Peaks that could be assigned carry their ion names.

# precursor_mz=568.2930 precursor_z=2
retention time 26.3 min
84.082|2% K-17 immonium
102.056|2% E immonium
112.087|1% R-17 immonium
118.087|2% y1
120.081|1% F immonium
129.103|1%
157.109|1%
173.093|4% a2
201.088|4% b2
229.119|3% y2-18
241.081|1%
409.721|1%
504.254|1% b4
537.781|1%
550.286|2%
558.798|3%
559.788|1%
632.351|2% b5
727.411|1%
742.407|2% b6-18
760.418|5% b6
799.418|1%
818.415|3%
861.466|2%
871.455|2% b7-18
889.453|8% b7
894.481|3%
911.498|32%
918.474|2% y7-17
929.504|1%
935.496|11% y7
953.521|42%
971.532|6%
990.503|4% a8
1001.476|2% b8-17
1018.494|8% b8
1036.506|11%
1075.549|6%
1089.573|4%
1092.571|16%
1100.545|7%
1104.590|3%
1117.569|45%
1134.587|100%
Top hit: AEFRKQEEV
Probability: 99%
Calculated mass: 1134.5669 Da
Mass error: +4.0 ppm
Matched intensity: 18%
Organism: Homo sapiens
Stretches of unproven order: A1-E2, F3-R4

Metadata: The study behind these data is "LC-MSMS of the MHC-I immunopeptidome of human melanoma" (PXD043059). Material from Homo sapiens was analysed. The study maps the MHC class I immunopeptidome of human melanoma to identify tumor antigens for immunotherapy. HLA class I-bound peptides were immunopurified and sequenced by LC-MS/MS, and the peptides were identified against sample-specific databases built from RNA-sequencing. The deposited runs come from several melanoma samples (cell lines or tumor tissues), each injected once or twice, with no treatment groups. Sample details: extract: MHC class I immunoprecipitated peptides. Note that the peptides were measured with no protease digestion. What were the spectra measured on? orbitrap.